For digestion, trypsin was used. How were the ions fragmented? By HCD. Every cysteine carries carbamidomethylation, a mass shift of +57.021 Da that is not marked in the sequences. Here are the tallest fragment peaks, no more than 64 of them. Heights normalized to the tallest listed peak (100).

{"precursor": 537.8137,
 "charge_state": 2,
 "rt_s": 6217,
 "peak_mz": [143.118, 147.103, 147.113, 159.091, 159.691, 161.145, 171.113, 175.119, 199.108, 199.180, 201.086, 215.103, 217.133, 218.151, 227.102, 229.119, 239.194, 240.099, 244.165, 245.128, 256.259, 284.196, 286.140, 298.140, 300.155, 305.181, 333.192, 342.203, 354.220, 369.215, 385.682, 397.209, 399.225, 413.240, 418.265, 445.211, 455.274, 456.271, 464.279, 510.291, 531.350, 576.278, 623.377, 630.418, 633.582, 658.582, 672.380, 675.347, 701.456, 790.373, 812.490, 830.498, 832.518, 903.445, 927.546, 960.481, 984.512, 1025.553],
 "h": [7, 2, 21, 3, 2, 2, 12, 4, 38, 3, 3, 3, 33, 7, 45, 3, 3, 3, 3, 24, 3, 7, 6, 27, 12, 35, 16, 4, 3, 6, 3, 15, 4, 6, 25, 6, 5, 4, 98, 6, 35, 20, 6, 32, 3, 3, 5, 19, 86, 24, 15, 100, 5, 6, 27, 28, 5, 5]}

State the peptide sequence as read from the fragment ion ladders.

Taking the precursor at m/z 537.8137 with its charge of 2+, we get a neutral mass of 1073.613 Da.

Starting from water plus a proton (19.018), the y series reads from the C-terminus:
y1 147.113: +128.095 = K
y2 218.151: +71.038 = A
y3 305.181: +87.030 = S
y4 418.265: +113.084 = L/I
y5 531.350: +113.085 = L/I
y6 630.418: +99.068 = V
y7 701.456: +71.038 = A
y8 830.498: +129.042 = E
y9 927.546: +97.048 = P
From the end of the y ladder to the whole peptide (MH+): 147.07 = F

b series, read from the N-terminus, beginning at a proton (1.007):
b2 245.128: +244.121 = a gap (could be F + P, or L/I + M, in either order)
b4 445.211: +200.083 = a gap (could be A + E, in either order)

The peptide matched here is FPEAVLLSAK; its mass is calculated as 1073.612 Da. The mass differences alone cannot distinguish L from I.

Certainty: very high, 99%
Peak identities:
* 143.12 = internal AV-CO
* 147.11 = y1
* 171.11 = internal AV
* 199.11 = internal PE-CO
* 201.09 = internal EA
* 217.13 = a2
* 218.15 = y2
* 227.10 = internal PE
* 245.13 = b2
* 284.20 = internal AVL
* 298.14 = internal PEA
* 300.16 = internal EAV
* 305.18 = y3
* 397.21 = internal PEAV
* 413.24 = internal EAVL
* 418.27 = y4
* 445.21 = b4
* 455.27 = y9-H2O 2+
* 464.28 = y9 2+
* 510.29 = internal PEAVL
* 531.35 = y5
* 623.38 = internal PEAVLL
* 630.42 = y6
* 701.46 = y7
* 812.49 = y8-H2O
* 830.50 = y8
* 927.55 = y9